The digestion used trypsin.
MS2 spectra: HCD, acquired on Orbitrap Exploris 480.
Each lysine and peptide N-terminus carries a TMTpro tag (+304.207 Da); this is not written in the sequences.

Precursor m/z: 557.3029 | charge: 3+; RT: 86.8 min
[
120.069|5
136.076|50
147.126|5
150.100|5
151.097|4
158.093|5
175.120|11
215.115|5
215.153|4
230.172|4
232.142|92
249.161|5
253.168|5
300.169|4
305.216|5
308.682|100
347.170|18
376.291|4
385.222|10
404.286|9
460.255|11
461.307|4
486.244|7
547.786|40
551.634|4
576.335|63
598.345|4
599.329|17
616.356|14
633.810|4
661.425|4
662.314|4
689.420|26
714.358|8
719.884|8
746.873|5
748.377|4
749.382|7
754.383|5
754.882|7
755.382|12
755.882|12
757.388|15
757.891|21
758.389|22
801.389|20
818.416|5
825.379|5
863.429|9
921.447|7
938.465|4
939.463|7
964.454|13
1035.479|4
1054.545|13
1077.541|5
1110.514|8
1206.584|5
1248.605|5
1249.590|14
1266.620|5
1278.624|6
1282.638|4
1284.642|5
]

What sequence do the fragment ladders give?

The precursor at m/z 557.3029 with charge 3+ has a neutral mass of 1668.887 Da.

y series, reading in from the C-terminus, initial value water plus a proton (19.018):
y1 175.120: +156.102 = R
y2 232.142: +57.022 = G
y3 347.170: +115.028 = D
y5 616.356: +269.186 = a gap that may be L/I + R (this step gives no order)
y7 818.416: +202.060 = a gap that may be A + M, or C + V, or D + S (this step gives no order)
y ion 1266.620: +448.204 = an unread stretch
Gap from the last y ion to MH+: 403.27 = V with the terminal +304.21

From the N-terminus, the b series, with one proton (1.007) as its origin:
b1 404.286: +403.279 = V with the terminal +304.21
b2 461.307: +57.021 = G
b3 576.335: +115.028 = D
b4 689.420: +113.085 = L/I
b ion 1054.545: +365.125 = an unread stretch

Given the precursor mass, the b ion at 689.420 and the y ion at 818.416 break bonds that are 163.07 apart: Y

Result: VGDLY(202.060 Da)(269.186 Da)DGR, incomplete where a mass is shown. L = Leu or Ile.

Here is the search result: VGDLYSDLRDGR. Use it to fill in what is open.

202.060: SD, 202.059 by calculation
269.186: LR, 269.185 by calculation
Its calculated mass is 1668.876 Da, and the precursor gives 1668.887.

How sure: very strong
Peak assignments:
- imm Y, 136.076
- y1-NH3, 158.093
- y1, 175.120
- y2-NH3, 215.115
- y2, 232.142
- y5-NH3^2+, 300.169
- cleaved tag, 305.216
- y5^2+, 308.682
- y3, 347.170
- a1, 376.291
- int(DLR), 385.222
- b1, 404.286
- b2, 461.307
- y4-NH3, 486.244
- y9^2+, 547.786
- b3, 576.335
- y5-H2O, 598.345
- y5-NH3, 599.329
- y5, 616.356
- y11^2+, 633.810
- a4, 661.425
- b4, 689.420
- y6-NH3, 714.358
- b10^2+, 719.884
- y7-NH3, 801.389
- y7, 818.416
- y8-NH3, 964.454
- b7, 1054.545
- y9-NH3, 1077.541
- y11-H2O, 1248.605
- y11-NH3, 1249.590
- y11, 1266.620